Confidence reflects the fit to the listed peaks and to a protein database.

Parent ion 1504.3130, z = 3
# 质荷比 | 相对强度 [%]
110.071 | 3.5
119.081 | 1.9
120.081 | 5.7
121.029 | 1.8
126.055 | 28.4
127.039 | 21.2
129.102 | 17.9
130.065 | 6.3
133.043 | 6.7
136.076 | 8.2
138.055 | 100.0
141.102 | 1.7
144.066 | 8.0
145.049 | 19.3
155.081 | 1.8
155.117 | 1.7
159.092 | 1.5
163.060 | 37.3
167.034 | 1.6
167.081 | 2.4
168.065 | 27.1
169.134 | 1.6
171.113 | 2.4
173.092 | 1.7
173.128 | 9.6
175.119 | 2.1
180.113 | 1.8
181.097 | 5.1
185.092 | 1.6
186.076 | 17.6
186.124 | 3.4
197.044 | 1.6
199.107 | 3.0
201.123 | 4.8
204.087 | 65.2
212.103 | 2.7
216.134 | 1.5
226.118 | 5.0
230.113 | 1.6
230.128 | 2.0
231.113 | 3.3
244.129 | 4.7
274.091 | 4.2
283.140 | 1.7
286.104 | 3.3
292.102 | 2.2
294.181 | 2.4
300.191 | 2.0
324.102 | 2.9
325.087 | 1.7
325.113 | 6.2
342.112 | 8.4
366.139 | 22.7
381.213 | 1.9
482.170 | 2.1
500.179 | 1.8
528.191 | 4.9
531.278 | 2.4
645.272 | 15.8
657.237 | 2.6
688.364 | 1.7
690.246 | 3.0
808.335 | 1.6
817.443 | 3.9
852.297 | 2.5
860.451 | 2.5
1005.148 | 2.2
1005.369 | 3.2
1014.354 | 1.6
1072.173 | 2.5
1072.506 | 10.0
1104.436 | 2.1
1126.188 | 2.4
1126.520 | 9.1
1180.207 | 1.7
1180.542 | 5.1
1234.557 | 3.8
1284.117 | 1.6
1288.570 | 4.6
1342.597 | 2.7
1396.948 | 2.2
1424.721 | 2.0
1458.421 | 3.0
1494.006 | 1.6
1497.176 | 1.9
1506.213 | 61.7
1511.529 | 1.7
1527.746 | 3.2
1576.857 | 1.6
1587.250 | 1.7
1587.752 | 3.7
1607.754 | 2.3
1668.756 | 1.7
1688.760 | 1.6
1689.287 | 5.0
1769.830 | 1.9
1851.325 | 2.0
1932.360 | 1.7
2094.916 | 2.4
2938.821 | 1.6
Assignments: y2 at 342.112, y4 at 500.179, y9 at 1005.369, y10 at 1104.436, b2 at 201.123, b5 at 531.278, b8 at 817.443, y2-H2O at 324.102, y4-H2O at 482.170, a2 at 173.128, oxonium HexNAc fragment at 138.055, oxonium HexNAc fragment at 144.066, oxonium HexNAc-2H2O at 168.065, oxonium HexNAc-H2O at 186.076, oxonium HexNAc at 204.087, oxonium HexHexNAc at 366.139, oxonium Hex2HexNAc at 528.191, Y2^3 at 1072.173, Y3^3 at 1126.188, Y4^3 at 1180.207, Y1^2 at 1506.213, Y2^2 at 1607.754, int(TA-H2O) at 155.081, int(PT-CO) at 171.113, int(TA) at 173.092, int(PT-H2O) at 181.097, int(GK) at 186.124, int(PT) at 199.107, int(TAG-H2O) at 212.103, int(KS) at 216.134, int(TAG) at 230.113, int(DK) at 244.129, int(VSL) at 300.191, int(PTLYNV) at 688.364, imm(C(cam)) at 133.043, imm(Y) at 136.076, Y3^3 M+1 at 1126.520, Y4^3 M+1 at 1180.542
Best match: TVDKSTGKPTLYNVSLVMSDTAGTC(+57.02)Y carrying about 1703 Da of N-glycan of unsettled composition
Estimated confidence: high

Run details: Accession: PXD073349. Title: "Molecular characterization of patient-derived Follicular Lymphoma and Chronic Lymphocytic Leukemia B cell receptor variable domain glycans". The sample comes from Homo sapiens. Sample details: material: B cell receptor immunoglobulin (gel band); isotype: IgM. The protease here was trypsin. The instrument in this experiment was Orbitrap Exploris 480.